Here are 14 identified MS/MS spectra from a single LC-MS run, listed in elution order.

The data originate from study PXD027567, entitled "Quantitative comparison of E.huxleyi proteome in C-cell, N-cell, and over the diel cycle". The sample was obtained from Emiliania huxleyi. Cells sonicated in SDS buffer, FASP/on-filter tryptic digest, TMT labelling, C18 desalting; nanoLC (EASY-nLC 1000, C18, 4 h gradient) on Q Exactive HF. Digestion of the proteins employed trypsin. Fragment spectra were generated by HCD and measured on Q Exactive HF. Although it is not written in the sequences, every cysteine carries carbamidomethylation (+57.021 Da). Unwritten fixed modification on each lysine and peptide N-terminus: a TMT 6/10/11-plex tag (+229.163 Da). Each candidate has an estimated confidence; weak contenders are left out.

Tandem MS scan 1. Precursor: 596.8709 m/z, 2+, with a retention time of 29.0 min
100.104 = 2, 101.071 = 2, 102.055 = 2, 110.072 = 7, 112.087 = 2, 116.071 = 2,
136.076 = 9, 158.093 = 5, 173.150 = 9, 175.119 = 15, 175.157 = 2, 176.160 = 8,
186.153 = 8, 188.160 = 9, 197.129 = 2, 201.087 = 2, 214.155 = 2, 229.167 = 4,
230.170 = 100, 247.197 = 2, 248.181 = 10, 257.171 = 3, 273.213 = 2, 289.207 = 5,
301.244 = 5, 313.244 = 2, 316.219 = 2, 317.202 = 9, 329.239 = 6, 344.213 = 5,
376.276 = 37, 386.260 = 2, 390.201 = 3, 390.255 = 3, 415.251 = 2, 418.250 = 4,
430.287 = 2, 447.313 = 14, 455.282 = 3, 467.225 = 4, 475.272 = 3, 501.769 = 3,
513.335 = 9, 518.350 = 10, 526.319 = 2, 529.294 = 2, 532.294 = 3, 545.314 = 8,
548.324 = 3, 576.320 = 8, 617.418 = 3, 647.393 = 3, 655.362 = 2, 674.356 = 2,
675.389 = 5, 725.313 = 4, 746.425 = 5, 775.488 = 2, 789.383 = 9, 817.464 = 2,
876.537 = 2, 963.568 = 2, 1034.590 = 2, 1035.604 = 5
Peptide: STGTVAAK
Conf.: almost certain, 99%
Alternative assignments: none
Precursor mass error: +3.7 ppm
What each peak is: [(230.17, "tag ion"), (289.21, "a1+"), (317.20, "b1+"), (376.28, "y1+"), (390.26, "a2+"), (418.25, "b2+"), (430.29, "y2-NH3+"), (447.31, "y2+"), (475.27, "b3+"), (518.35, "y3+"), (548.32, "a4+"), (576.32, "b4+"), (617.42, "y4+"), (647.39, "a5+"), (675.39, "b5+"), (746.43, "b6+"), (775.49, "y6+"), (817.46, "b7+"), (876.54, "y7+")]

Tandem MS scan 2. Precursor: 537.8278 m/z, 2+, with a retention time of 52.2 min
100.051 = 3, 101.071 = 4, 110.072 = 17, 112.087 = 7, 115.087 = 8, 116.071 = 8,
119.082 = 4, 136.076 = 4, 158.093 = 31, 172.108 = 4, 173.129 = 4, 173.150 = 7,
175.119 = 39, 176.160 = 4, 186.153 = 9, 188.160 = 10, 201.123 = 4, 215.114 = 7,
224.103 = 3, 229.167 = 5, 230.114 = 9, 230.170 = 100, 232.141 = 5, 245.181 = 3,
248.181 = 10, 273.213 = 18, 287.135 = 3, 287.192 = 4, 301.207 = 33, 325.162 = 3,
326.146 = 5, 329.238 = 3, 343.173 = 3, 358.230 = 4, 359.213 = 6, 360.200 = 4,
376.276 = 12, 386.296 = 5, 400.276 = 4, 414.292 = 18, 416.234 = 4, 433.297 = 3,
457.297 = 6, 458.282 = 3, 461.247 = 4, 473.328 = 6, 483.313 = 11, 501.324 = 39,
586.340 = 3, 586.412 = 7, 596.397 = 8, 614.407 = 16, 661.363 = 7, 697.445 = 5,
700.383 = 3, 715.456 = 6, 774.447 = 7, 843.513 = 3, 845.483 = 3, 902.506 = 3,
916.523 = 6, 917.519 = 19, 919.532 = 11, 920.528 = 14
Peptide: ALSITQGR
Conf.: almost certain, 99%
Alternative assignments: none
Precursor mass error: +1.3 ppm | Organism: Emiliania huxleyi
What each peak is: [(101.07, "immonium Q"), (112.09, "immonium R-NH3"), (158.09, "y1-NH3+"), (173.13, "int. LS-CO"), (175.12, "y1+"), (201.12, "int. LS"), (215.11, "y2-NH3+"), (230.11, "int. TQ"), (230.17, "tag ion"), (232.14, "y2+"), (273.21, "a1+"), (287.14, "int. TQG"), (301.21, "b1+"), (343.17, "y3-NH3+"), (360.20, "y3+"), (386.30, "a2+"), (414.29, "b2+"), (461.25, "y4+"), (473.33, "a3+"), (483.31, "b3-H2O+"), (501.32, "b3+"), (586.41, "a4+"), (596.40, "b4-H2O+"), (614.41, "b4+"), (661.36, "y6+"), (697.45, "b5-H2O+"), (715.46, "b5+"), (774.45, "y7+"), (843.51, "b6+")]

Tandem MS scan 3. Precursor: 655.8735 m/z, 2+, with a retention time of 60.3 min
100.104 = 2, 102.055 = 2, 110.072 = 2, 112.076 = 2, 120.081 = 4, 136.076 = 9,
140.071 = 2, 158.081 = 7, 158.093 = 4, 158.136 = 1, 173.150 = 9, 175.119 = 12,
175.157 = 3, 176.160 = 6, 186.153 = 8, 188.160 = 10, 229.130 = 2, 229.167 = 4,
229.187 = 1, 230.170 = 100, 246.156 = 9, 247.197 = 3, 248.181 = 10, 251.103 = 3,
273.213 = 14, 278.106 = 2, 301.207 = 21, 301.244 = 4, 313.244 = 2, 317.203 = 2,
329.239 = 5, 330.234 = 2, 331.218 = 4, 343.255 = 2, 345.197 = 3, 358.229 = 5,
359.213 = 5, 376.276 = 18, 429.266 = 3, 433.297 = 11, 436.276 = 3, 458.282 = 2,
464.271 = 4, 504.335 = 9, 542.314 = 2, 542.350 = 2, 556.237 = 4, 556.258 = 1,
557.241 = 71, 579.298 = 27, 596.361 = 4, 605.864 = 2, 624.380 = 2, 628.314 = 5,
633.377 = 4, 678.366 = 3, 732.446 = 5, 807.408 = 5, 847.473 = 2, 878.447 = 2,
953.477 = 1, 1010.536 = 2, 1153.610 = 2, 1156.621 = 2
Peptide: AYDVEAGK
Conf.: almost certain, 99%
Alternative assignments: none
Precursor mass error: +3.1 ppm | Organism: Emiliania huxleyi
What each peak is: [(102.06, "immonium E"), (136.08, "immonium Y"), (230.17, "tag ion"), (273.21, "a1+"), (301.21, "b1+"), (376.28, "y1+"), (433.30, "y2+"), (436.28, "a2+"), (464.27, "b2+"), (504.34, "y3+"), (579.30, "b3+"), (633.38, "y4+"), (678.37, "b4+"), (732.45, "y5+"), (807.41, "b5+"), (847.47, "y6+"), (878.45, "b6+"), (1010.54, "y7+")]

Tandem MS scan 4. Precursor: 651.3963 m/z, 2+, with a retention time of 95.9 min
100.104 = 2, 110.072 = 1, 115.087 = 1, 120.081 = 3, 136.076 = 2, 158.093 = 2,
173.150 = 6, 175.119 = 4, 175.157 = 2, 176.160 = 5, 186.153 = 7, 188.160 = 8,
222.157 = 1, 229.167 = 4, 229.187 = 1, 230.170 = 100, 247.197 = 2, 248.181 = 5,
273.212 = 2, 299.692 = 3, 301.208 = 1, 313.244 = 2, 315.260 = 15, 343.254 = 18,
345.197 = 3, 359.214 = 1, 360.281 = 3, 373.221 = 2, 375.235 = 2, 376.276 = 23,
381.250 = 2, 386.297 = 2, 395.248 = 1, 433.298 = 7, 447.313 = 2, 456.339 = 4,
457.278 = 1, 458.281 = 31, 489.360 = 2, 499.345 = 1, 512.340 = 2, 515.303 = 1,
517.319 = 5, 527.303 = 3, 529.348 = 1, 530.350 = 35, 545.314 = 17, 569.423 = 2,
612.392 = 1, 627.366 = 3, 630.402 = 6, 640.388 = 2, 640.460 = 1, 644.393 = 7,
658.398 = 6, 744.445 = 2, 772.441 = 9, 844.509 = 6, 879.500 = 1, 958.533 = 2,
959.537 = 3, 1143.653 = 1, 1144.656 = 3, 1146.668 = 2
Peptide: LDSINPGK
Conf.: almost certain, 99%
Alternative assignments: none
Precursor mass error: +1.8 ppm | Organism: Emiliania huxleyi
What each peak is: [(230.17, "tag ion"), (315.26, "a1+"), (343.25, "b1+"), (376.28, "y1+"), (433.30, "y2+"), (458.28, "b2+"), (512.34, "y3-H2O+"), (517.32, "a3+"), (527.30, "b3-H2O+"), (530.35, "y3+"), (545.31, "b3+"), (627.37, "y4-NH3+"), (630.40, "a4+"), (640.39, "b4-H2O+"), (644.39, "y4+"), (658.40, "b4+"), (744.45, "a5+"), (772.44, "b5+"), (844.51, "y6+"), (959.54, "y7+")]

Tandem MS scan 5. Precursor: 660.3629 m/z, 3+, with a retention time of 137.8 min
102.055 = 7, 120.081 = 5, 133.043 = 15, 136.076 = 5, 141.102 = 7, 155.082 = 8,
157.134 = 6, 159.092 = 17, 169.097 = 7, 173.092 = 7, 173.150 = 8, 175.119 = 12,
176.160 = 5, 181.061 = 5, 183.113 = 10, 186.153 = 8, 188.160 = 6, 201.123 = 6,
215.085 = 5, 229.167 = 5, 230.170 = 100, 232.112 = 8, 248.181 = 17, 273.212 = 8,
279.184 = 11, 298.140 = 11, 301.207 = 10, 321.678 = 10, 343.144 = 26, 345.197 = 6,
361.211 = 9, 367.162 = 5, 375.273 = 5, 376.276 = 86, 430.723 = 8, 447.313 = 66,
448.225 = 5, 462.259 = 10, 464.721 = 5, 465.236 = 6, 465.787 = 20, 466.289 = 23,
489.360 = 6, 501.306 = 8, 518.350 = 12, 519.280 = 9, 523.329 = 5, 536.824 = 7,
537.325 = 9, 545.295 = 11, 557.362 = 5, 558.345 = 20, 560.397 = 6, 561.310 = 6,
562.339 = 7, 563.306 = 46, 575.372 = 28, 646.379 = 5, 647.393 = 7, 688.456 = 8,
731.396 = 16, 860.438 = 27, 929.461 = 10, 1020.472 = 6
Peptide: MTTPAECVTAIQAK
Conf.: almost certain, 99%
Alternative assignments: none
Precursor mass error: +1.8 ppm
What each peak is: [(102.06, "immonium E"), (133.04, "immonium C(cam)"), (230.17, "tag ion"), (298.14, "int. PAE"), (361.21, "b1+"), (376.28, "y1+"), (447.31, "y2+"), (462.26, "b2+"), (545.30, "b3-H2O+"), (557.36, "y3-H2O+"), (558.35, "y3-NH3+"), (563.31, "b3+"), (575.37, "y3+"), (688.46, "y4+"), (731.40, "b5+"), (860.44, "b6+"), (1020.47, "b7+")]

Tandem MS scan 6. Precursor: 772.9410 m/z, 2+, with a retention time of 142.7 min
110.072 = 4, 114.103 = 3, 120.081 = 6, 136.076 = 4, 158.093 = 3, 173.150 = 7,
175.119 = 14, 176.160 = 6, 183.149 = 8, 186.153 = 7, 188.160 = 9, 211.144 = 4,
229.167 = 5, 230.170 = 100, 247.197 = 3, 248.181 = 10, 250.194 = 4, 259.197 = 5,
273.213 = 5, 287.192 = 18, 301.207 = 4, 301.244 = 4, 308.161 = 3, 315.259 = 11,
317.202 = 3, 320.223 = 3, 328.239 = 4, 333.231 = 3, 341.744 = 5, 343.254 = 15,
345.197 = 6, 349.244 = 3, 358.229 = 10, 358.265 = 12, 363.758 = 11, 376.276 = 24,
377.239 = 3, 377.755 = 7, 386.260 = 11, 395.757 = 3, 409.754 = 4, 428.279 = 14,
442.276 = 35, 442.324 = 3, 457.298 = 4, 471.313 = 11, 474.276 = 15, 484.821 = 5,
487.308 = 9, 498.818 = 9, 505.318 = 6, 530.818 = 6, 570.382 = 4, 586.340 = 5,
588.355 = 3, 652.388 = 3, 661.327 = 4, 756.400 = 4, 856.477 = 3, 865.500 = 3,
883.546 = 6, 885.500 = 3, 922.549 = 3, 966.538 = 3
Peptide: GVTTTGFFEK
Conf.: almost certain, 99%
Alternative assignments: none
Precursor mass error: +1.5 ppm | Organism: Emiliania huxleyi
What each peak is: [(120.08, "immonium F"), (230.17, "tag ion"), (259.20, "a1+"), (287.19, "b1+"), (358.27, "a2+"), (376.28, "y1+"), (386.26, "b2+"), (487.31, "b3+"), (505.32, "y2+"), (588.36, "b4+"), (652.39, "y3+"), (856.48, "y5+")]

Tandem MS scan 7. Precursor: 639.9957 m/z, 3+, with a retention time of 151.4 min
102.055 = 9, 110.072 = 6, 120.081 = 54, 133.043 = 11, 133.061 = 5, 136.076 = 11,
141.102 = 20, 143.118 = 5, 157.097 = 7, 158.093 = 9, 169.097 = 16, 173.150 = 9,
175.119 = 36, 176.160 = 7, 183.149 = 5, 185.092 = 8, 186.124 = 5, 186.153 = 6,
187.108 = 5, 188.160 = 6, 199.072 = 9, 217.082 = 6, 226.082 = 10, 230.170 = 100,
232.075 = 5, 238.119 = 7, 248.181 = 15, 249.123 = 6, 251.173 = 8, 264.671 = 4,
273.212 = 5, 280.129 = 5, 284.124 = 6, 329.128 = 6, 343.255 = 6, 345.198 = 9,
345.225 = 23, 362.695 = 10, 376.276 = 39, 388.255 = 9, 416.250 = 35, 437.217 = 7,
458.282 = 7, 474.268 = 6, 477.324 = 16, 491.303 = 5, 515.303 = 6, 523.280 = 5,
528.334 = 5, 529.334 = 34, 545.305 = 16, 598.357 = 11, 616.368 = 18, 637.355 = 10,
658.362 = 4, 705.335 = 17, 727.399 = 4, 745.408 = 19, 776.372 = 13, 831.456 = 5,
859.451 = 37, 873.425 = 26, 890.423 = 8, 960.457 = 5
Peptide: WISENVSPACAEGIR
Conf.: almost certain, 99%
Alternative assignments: none
Precursor mass error: +1.8 ppm | Organism: Emiliania huxleyi
What each peak is: [(102.06, "immonium E"), (133.04, "immonium C(cam)"), (158.09, "y1-NH3+"), (175.12, "y1+"), (230.17, "tag ion"), (329.13, "int. PAC"), (345.23, "y3+"), (388.26, "a1+"), (416.25, "b1+"), (437.22, "y8++"), (474.27, "y4+"), (529.33, "b2+"), (545.31, "y5+"), (598.36, "b3-H2O+"), (616.37, "b3+"), (705.34, "y6+"), (727.40, "b4-H2O+"), (745.41, "b4+"), (776.37, "y7+"), (831.46, "a5+"), (859.45, "b5+"), (873.43, "y8+"), (960.46, "y9+")]

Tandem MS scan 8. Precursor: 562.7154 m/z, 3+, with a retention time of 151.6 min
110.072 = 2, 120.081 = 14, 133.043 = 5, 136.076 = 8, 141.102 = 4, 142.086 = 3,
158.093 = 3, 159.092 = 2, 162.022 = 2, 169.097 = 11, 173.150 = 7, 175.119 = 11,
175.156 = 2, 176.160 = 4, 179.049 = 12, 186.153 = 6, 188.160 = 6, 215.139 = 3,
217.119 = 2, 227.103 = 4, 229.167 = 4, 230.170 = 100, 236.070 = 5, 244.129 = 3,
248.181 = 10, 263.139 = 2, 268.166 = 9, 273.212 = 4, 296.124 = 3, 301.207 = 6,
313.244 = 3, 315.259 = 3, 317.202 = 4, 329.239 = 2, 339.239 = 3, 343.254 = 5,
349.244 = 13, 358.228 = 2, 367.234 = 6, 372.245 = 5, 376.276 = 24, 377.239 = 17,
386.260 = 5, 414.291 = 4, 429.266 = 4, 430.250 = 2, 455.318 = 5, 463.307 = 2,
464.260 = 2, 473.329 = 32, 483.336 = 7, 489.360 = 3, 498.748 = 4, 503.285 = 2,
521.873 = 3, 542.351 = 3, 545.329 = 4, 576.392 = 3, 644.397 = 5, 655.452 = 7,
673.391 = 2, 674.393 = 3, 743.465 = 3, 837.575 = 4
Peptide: FPAVVIKPK
Conf.: almost certain, 99%
Alternative assignments: none
Precursor mass error: +1.9 ppm
What each peak is: [(120.08, "immonium F"), (230.17, "tag ion"), (268.17, "int. PAV"), (349.24, "a1+"), (367.23, "int. PAVV"), (376.28, "y1+"), (377.24, "b1+"), (455.32, "y2-H2O+"), (473.33, "y2+"), (521.87, "y5++"), (545.33, "b3+"), (644.40, "b4+"), (655.45, "y8++"), (743.47, "b5+"), (837.58, "int. PAVVIK")]

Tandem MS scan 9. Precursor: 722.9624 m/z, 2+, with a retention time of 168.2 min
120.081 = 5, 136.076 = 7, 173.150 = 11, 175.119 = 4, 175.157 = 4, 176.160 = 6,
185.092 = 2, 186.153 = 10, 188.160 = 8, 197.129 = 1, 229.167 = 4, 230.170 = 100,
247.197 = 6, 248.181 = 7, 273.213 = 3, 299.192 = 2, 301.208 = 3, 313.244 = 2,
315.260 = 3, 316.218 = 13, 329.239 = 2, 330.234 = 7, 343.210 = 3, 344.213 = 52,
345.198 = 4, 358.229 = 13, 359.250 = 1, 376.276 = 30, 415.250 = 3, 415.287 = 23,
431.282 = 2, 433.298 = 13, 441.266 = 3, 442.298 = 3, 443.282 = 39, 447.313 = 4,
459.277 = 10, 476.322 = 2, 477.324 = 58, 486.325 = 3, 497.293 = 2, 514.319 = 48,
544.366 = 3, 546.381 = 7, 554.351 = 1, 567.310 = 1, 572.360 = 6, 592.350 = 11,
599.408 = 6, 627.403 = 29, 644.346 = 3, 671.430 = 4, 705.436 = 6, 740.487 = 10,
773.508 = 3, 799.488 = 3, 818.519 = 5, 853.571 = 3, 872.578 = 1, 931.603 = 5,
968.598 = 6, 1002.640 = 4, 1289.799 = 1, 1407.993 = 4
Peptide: NVAILLDTK
Conf.: almost certain, 99%
Alternative assignments: none
Precursor mass error: +2.5 ppm
What each peak is: [(230.17, "tag ion"), (316.22, "a1+"), (344.21, "b1+"), (359.25, "y1-NH3+"), (376.28, "y1+"), (415.29, "a2+"), (443.28, "b2+"), (477.32, "y2+"), (486.33, "a3+"), (497.29, "b3-NH3+"), (514.32, "b3+"), (592.35, "y3+"), (599.41, "a4+"), (627.40, "b4+"), (705.44, "y4+"), (740.49, "b5+"), (818.52, "y5+"), (853.57, "b6+"), (931.60, "y6+"), (968.60, "b7+"), (1002.64, "y7+")]

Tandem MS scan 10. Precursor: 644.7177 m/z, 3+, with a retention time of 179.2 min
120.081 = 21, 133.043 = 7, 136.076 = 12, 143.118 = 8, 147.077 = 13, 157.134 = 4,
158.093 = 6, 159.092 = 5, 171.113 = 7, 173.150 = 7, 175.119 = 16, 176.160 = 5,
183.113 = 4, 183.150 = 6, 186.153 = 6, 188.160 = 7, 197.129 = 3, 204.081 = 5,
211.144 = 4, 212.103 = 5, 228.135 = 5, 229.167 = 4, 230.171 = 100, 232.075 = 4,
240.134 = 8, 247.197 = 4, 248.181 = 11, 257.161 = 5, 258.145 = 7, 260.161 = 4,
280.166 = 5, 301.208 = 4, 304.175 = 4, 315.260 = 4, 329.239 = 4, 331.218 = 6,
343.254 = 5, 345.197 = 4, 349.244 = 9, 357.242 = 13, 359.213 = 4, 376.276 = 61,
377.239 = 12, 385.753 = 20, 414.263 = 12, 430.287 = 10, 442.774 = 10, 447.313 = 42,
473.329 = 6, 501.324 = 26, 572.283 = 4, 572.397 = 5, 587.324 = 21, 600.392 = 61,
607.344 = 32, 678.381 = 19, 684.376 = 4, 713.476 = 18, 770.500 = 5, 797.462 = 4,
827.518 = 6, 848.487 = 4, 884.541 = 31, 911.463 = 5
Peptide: TVAVIGGGLSGLACAK
Conf.: almost certain, 99%
Alternative assignments: none
Precursor mass error: +1.7 ppm | Organism: Emiliania huxleyi
What each peak is: [(133.04, "immonium C(cam)"), (143.12, "int. VA-CO"), (171.11, "int. VA"), (204.08, "int. AC-CO"), (228.14, "int. IGG"), (230.17, "tag ion"), (232.08, "int. AC"), (240.13, "int. GLS-H2O"), (258.15, "int. GLS"), (304.18, "y3++"), (331.22, "b1+"), (376.28, "y1+"), (430.29, "b2+"), (447.31, "y2+"), (473.33, "a3+"), (501.32, "b3+"), (572.40, "a4+"), (600.39, "b4+"), (607.34, "y3+"), (678.38, "y4+"), (713.48, "b5+"), (770.50, "b6+"), (827.52, "b7+"), (848.49, "y6+"), (884.54, "b8+")]

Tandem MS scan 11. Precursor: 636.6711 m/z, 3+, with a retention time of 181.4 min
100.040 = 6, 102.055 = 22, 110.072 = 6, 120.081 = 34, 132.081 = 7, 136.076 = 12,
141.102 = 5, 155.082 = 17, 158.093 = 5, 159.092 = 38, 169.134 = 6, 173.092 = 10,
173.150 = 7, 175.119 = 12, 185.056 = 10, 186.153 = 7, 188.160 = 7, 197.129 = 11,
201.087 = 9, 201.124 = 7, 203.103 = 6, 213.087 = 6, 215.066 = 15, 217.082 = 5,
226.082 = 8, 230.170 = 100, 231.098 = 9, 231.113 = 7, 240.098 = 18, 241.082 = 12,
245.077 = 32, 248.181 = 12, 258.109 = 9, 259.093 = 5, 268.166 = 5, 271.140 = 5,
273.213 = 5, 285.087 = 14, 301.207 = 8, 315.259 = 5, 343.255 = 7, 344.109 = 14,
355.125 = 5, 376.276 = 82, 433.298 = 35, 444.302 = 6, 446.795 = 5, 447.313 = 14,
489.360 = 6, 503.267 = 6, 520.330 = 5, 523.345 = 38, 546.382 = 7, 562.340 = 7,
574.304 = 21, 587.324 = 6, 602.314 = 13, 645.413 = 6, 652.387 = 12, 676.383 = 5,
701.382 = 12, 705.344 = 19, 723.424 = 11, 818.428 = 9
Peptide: DGTAMLWDLNEGK
Conf.: almost certain, 99%
Alternative assignments: none
Precursor mass error: +2.6 ppm | Organism: Emiliania huxleyi
What each peak is: [(102.06, "immonium E"), (159.09, "immonium W"), (230.17, "tag ion"), (376.28, "y1+"), (433.30, "y2+"), (503.27, "b3+"), (562.34, "y3+"), (574.30, "b4+"), (676.38, "y4+"), (705.34, "b5+"), (818.43, "b6+")]

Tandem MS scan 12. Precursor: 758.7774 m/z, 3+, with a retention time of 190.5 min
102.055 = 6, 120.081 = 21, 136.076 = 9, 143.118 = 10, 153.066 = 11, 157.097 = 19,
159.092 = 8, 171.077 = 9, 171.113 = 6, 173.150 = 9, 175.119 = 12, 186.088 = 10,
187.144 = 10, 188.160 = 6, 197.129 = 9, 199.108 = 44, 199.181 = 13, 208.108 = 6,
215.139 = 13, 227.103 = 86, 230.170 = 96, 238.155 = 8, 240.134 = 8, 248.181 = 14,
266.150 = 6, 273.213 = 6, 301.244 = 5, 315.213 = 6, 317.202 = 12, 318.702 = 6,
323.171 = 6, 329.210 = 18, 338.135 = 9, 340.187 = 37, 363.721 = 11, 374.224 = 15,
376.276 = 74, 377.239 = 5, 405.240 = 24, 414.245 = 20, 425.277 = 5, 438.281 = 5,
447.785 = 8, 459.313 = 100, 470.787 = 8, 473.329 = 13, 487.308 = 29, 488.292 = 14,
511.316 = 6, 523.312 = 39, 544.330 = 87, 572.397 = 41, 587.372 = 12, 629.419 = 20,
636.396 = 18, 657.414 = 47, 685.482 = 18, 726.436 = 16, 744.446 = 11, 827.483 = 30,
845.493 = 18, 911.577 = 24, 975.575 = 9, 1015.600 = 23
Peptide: SGIGISTLGVGQPELIM[Oxidation]K
Conf.: almost certain, 99%
Alternative assignments: none
Precursor mass error: +1.5 ppm | Organism: Emiliania huxleyi
What each peak is: [(102.06, "immonium E"), (143.12, "int. GI-CO"), (157.10, "int. GV"), (171.11, "int. GI"), (186.09, "int. GQ"), (187.14, "int. TL-CO"), (197.13, "int. TL-H2O"), (199.11, "int. PE-CO"), (215.14, "int. TL"), (227.10, "int. PE"), (230.17, "tag ion"), (317.20, "b1+"), (318.70, "y3++"), (340.19, "int. PEL"), (374.22, "b2+"), (376.28, "y1+"), (459.31, "a3+"), (487.31, "b3+"), (488.29, "y6++"), (523.31, "y2+"), (544.33, "b4+"), (572.40, "y3-CH4SO+"), (629.42, "a5+"), (636.40, "y3+"), (657.41, "b5+"), (685.48, "y4-CH4SO+"), (726.44, "b6-H2O+"), (744.45, "b6+"), (827.48, "b7-H2O+"), (845.49, "b7+"), (911.58, "y6-CH4SO+"), (975.58, "y6+"), (1015.60, "b9+")]

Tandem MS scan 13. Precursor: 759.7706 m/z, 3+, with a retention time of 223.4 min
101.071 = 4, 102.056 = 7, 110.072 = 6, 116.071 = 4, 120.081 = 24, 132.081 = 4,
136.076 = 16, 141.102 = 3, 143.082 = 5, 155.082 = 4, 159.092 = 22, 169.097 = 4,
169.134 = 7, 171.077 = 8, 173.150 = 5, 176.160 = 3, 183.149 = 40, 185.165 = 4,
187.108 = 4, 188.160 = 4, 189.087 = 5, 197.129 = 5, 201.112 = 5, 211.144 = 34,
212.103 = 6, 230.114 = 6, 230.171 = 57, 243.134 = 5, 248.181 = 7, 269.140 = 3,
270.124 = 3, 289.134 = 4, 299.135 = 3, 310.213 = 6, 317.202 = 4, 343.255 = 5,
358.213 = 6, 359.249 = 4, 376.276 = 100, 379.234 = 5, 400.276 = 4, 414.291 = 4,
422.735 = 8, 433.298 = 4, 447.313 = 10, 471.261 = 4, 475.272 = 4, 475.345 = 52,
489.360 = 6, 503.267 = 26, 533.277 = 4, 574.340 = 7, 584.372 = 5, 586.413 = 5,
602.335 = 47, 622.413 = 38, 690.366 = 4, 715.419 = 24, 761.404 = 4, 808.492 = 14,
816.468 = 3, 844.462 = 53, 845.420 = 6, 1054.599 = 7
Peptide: SGEVIEPLVSTQWFVK
Conf.: almost certain, 99%
Alternative assignments: none
Precursor mass error: +3.4 ppm
What each peak is: [(101.07, "immonium Q"), (102.06, "immonium E"), (120.08, "immonium F"), (159.09, "immonium W"), (169.10, "int. VS-H2O"), (171.08, "int. ST-H2O"), (183.15, "int. PL-CO"), (187.11, "int. VS"), (189.09, "int. ST"), (211.14, "int. PL"), (212.10, "int. TQ-H2O"), (230.11, "int. TQ"), (230.17, "tag ion"), (243.13, "int. IE"), (310.21, "int. PLV"), (317.20, "b1+"), (359.25, "y1-NH3+"), (376.28, "y1+"), (475.27, "a3+"), (475.35, "y2+"), (503.27, "b3+"), (574.34, "a4+"), (602.34, "b4+"), (622.41, "y3+"), (715.42, "b5+"), (808.49, "y4+"), (816.47, "a6+"), (844.46, "b6+"), (1054.60, "b8+")]

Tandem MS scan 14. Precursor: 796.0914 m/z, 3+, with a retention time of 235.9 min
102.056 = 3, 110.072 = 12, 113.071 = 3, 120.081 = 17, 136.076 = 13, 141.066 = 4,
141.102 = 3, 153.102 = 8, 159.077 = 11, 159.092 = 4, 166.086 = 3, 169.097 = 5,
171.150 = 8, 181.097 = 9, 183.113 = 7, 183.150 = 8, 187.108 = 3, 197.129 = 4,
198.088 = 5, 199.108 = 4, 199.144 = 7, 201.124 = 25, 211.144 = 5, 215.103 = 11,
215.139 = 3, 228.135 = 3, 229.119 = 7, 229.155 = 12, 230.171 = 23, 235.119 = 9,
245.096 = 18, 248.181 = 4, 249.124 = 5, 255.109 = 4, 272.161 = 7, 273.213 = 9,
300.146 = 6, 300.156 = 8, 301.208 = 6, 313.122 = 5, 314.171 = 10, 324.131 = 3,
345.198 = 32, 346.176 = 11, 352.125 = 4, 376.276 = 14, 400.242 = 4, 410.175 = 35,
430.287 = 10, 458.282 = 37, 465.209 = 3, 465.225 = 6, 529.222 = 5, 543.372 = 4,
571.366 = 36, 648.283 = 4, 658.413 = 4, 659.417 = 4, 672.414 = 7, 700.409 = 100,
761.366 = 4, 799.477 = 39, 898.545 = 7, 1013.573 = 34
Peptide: DILEVVDIGTGGNLLTHPM[Oxidation]F
Conf.: almost certain, 99%
Alternative assignments: none
Precursor mass error: +3.0 ppm
What each peak is: [(102.06, "immonium E"), (110.07, "immonium H"), (120.08, "immonium F"), (141.07, "int. GT-H2O"), (159.08, "int. GT"), (166.09, "y1+"), (171.15, "int. VV-CO"), (187.11, "int. VD-CO"), (197.13, "int. LT-H2O"), (199.14, "int. VV"), (201.12, "int. EV-CO"), (215.10, "int. VD"), (215.14, "int. LT"), (228.14, "int. NL"), (229.12, "int. EV"), (230.17, "tag ion"), (235.12, "int. HP"), (245.10, "int. PM[Oxidation]"), (249.12, "y2-CH4SO+"), (272.16, "int. IGT"), (313.12, "y2+"), (314.17, "int. VVD"), (345.20, "b1+"), (346.18, "y3-CH4SO+"), (410.18, "y3+"), (430.29, "a2+"), (458.28, "b2+"), (529.22, "y4-H2O+"), (543.37, "a3+"), (571.37, "b3+"), (648.28, "y5+"), (672.41, "a4+"), (700.41, "b4+"), (761.37, "y6+"), (799.48, "b5+"), (898.55, "b6+"), (1013.57, "b7+")]